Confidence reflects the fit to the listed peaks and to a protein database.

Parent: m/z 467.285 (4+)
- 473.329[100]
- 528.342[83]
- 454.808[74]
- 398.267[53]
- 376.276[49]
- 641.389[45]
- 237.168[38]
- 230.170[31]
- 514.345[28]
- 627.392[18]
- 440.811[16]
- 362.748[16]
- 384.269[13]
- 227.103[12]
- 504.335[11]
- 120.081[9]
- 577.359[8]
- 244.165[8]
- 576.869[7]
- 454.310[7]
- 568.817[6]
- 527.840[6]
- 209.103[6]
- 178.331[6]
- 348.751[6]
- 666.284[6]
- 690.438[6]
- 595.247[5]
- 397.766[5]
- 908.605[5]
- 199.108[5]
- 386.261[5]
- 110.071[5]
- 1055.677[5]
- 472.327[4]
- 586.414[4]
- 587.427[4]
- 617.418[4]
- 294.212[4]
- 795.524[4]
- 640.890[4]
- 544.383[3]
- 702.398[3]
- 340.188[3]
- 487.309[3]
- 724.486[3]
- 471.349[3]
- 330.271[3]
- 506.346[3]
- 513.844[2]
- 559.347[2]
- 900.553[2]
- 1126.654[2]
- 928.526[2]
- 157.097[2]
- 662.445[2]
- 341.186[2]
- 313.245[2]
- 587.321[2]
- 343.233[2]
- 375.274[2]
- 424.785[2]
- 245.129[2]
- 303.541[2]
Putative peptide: HAAADEALK[TMT6plex]ILQK[TMT6plex] - high, 90%
PTMs: a TMT 6/10/11-plex tag on K9 and a TMT 6/10/11-plex tag on K13
Theoretical neutral mass: 1865.1140 Da
Share of listed intensity explained: 16%
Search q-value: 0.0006
Residues whose order the peaks leave open: H1-A2, A3-E6
Interpreted peaks: 376.276 (y(1)), 230.170 (cleaved tag), 504.335 (y(2)), 568.817 (b(9)^2+), 209.103 (b(2)), 666.284 (b(7)), 595.247 (b(6)), 110.071 (imm(H)), 617.418 (y(3)), 544.383 (y(5)^2+), 487.309 (y(2)-NH3)

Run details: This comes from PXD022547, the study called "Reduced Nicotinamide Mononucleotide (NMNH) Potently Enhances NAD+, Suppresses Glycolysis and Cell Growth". The sample derives from Homo sapiens. The sample: material: cultured cells. Digestion protease: trypsin. Spectra were acquired by HCD fragmentation; the instrument was Orbitrap Fusion Lumos.